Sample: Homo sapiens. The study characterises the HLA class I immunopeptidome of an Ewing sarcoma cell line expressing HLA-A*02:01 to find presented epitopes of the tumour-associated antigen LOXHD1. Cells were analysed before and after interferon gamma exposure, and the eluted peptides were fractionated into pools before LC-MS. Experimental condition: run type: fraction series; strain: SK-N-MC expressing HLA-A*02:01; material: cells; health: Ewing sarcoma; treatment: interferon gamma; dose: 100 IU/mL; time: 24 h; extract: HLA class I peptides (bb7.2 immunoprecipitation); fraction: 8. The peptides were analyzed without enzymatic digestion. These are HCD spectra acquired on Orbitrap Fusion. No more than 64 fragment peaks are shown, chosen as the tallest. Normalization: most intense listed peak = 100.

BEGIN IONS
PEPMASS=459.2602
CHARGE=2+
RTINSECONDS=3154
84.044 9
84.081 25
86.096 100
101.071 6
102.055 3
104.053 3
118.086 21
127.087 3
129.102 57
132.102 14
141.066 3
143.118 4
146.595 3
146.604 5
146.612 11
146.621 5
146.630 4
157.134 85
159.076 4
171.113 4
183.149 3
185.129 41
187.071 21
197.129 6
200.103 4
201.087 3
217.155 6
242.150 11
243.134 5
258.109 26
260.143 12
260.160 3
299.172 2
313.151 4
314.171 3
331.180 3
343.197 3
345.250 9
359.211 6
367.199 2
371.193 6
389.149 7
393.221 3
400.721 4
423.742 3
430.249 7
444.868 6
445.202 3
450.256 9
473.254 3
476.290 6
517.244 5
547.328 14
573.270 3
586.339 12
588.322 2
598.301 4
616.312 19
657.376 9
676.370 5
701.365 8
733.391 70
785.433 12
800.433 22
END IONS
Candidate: ALGEAMKVV
Assignment confidence: 0.99
Competing matches: none found
Modifications: none | Calculated mass: 916.5052 Da | Taxon: Homo sapiens | Order not fixed by the main ion series: none
Labelled peaks: 84.044 (imm(E-18)), 84.081 (imm(K-17)), 86.096 (imm(L/I)), 102.055 (imm(E)), 104.053 (imm(M)), 118.086 (y1), 143.118 (LG-28 internal), 157.134 (a2), 159.076 (GE-28 internal), 171.113 (LG internal), 185.129 (b2), 187.071 (GE internal), 201.087 (EA internal), 217.155 (y2), 242.150 (b3), 258.109 (GEA internal), 260.143 (MK internal), 331.180 (AMK internal), 343.197 (a4), 345.250 (y3), 359.211 (MKV internal), 367.199 (y7^2), 371.193 (b4), 389.149 (GEAM internal), 400.721 (b8^2), 423.742 (y8^2), 430.249 (AMKV internal), 450.256 (precursor-18^2), 476.290 (y4), 547.328 (y5), 573.270 (b6), 676.370 (y6), 701.365 (b7), 733.391 (y7), 800.433 (b8)